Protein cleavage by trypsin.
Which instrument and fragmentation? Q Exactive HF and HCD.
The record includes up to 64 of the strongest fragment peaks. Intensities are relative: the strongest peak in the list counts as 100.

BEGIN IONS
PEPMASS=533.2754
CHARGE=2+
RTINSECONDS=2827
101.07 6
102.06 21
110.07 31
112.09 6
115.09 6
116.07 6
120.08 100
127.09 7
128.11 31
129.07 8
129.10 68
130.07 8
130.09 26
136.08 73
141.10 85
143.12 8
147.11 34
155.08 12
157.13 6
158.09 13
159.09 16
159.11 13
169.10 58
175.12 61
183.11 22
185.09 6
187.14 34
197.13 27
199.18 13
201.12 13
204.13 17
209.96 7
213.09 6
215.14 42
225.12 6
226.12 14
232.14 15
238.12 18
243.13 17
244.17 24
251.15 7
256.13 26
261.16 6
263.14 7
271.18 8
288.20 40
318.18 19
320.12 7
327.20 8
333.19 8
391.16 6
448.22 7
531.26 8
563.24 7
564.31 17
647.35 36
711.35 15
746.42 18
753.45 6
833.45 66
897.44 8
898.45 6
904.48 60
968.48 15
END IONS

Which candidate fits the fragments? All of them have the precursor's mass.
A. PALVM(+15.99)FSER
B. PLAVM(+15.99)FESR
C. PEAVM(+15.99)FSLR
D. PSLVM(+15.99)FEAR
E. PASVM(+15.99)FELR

E, peptide PASVM(+15.99)FELR. Matched b and y ions stand at 4 for A, 2 for B, 3 for C, 3 for D and 7 for E.

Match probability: 0.99
Fragment ions:
imm E: 102.06
imm R-NH3: 112.09
imm F: 120.08
a2: 141.10
y1-NH3: 158.09
b2: 169.10
y1: 175.12
b3-H2O: 238.12
b3: 256.13
y2-NH3: 271.18
y2: 288.20
y4: 564.31
y5-CH4SO: 647.35
y5: 711.35
y6-CH4SO: 746.42
y7-CH4SO: 833.45
y8-CH4SO: 904.48
y8: 968.48